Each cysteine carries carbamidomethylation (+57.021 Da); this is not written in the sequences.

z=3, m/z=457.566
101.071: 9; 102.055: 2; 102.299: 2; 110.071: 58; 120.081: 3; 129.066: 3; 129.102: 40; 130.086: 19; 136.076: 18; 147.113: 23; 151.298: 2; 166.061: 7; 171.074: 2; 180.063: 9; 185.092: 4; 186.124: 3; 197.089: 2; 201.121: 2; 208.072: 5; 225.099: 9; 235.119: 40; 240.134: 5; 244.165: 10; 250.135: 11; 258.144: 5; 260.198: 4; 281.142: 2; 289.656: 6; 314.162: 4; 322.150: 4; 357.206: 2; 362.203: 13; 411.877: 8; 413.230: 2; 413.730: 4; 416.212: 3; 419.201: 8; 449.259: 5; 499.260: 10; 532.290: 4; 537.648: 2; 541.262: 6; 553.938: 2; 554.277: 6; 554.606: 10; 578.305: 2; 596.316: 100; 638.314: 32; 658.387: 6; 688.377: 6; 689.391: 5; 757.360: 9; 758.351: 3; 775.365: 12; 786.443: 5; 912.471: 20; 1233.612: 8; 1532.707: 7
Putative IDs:
- HPPSLQDPHSQK (very high)
Modifications: none; Monoisotopic mass: 1369.6739 Da; Bonds covered: 8 of 11
Fragment matches:
| m/z | ion |
|---|---|
| 101.071 | Imm-Q |
| 110.071 | Imm-H |
| 129.102 | y1-H2O+ |
| 130.086 | y1-NH3+ |
| 147.113 | y1+ |
| 185.092 | int. PS |
| 201.121 | int. SL |
| 225.099 | int. HS |
| 235.119 | b2+ |
| 250.135 | y4++ |
| 258.144 | y2-NH3+ |
| 289.656 | y5-H2O++ |
| 314.162 | b3-H2O+ |
| 322.150 | int. PHS |
| 362.203 | y3+ |
| 411.877 | y11+++ |
| 419.201 | b4+ |
| 499.260 | y4+ |
| 532.290 | b5+ |
| 541.262 | int. PSLQD |
| 578.305 | y5-H2O+ |
| 596.316 | y5+ |
| 638.314 | int. PPSLQD |
| 757.360 | b7-H2O+ |
| 758.351 | b7-NH3+ |
| 775.365 | b7+ |
| 1233.612 | y11+ |

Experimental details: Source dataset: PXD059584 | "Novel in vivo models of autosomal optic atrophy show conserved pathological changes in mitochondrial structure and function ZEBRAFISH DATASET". Sample species: Danio rerio. Sample details: material: larval heads. Proteolysis was carried out with trypsin. Spectra were acquired on Q Exactive. Multiply charged fragments may be listed at their singly charged m/z, since the data were charge-deconvoluted.